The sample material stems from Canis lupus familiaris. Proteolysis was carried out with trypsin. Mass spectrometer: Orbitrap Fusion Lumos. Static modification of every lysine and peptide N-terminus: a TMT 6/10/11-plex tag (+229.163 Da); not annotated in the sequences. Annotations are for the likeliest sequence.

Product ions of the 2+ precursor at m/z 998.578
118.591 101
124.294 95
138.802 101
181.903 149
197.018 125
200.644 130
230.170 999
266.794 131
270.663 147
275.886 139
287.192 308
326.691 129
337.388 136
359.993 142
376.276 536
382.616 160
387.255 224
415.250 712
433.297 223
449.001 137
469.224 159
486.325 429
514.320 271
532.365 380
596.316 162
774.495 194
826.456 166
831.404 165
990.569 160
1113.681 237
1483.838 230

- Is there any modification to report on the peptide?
  Modifications to report: none.

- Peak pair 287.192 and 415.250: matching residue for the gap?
  The gap equals 128.058 and corresponds to glutamine (Q), which has a residue mass of 128.059.

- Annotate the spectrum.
  376.276 → y1
532.365 → y3
774.495 → y5
1113.681 → y8
287.192 → b1
415.250 → b2
514.320 → b3
826.456 → b7
387.255 → a2
486.325 → a3
230.170 → cleaved tag

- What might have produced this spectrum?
  GQVGPGTGPLELEGVK
Probability correct: 99%
Next best: none found

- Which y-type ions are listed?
  y1, y3, y5 and y8.